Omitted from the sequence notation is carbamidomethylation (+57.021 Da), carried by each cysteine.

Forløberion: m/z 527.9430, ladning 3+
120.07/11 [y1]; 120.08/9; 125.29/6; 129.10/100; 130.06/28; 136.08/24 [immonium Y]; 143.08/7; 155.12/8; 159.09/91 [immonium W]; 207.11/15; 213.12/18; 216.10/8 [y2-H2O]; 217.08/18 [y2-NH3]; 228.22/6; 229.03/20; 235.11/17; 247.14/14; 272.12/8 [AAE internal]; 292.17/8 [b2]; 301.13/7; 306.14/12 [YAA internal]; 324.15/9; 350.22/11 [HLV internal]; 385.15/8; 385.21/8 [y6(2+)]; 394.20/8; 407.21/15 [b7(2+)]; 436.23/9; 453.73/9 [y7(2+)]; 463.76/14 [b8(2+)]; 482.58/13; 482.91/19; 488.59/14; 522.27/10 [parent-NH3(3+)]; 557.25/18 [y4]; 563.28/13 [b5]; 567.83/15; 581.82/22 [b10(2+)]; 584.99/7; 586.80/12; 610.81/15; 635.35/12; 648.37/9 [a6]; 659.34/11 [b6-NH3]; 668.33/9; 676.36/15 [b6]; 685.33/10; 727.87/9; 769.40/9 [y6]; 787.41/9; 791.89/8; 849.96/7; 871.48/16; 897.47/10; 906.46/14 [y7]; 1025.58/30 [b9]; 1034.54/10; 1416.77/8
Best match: KYAAELHLVHWNT (confidence 99%)
Monoisotopic mass: 1580.8100 Da
Mass error: -1.8 ppm
Matched intensity: 44%
Bond coverage: 8 of 12
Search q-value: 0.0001
Measured neutral mass: 1580.807 Da

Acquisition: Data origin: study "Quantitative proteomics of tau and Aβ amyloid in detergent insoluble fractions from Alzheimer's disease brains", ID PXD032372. organism=Homo sapiens. Experimental condition: material: frontal cortex; clinical group: Alzheimer's disease. Protease for the digest: Lys-N. Fragmentation by HCD; spectra measured on Orbitrap Eclipse.